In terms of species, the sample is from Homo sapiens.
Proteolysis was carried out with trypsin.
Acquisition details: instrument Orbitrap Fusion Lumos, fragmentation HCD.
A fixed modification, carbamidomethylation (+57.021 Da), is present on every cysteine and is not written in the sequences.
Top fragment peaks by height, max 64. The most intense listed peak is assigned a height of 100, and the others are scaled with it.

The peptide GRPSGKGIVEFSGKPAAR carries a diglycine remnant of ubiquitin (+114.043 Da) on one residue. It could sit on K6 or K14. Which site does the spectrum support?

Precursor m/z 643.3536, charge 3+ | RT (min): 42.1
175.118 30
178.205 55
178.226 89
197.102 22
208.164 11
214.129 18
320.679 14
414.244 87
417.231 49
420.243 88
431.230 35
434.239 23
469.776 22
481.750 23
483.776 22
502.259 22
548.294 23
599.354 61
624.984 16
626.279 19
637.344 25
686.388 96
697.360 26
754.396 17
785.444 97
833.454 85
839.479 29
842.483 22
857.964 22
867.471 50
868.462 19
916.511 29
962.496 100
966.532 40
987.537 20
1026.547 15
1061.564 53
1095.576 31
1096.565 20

The fragment evidence, y_6 at 599.354, y_7 at 686.388 and y_9 at 962.496, agrees with K6 but not with K14. The modification is placed on K6, which gives GRPSGK(gg)GIVEFSGKPAAR.

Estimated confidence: 99%
Assignments: 175.12 is y_1, 197.10 is b_2-NH3, 214.13 is b_2, 414.24 is y_4, 417.23 is y_8²⁺, 434.24 is b_8²⁺, 481.75 is y_9²⁺, 483.78 is b_9²⁺, 548.29 is b_10²⁺, 599.35 is y_6, 637.34 is prec-H2O³⁺, 686.39 is y_7, 697.36 is b_6, 754.40 is b_7, 833.45 is y_8, 839.48 is a_8, 857.96 is y_16²⁺, 867.47 is b_8, 868.46 is b_17-H2O²⁺, 962.50 is y_9, 966.53 is b_9, 1061.56 is y_10, 1095.58 is b_10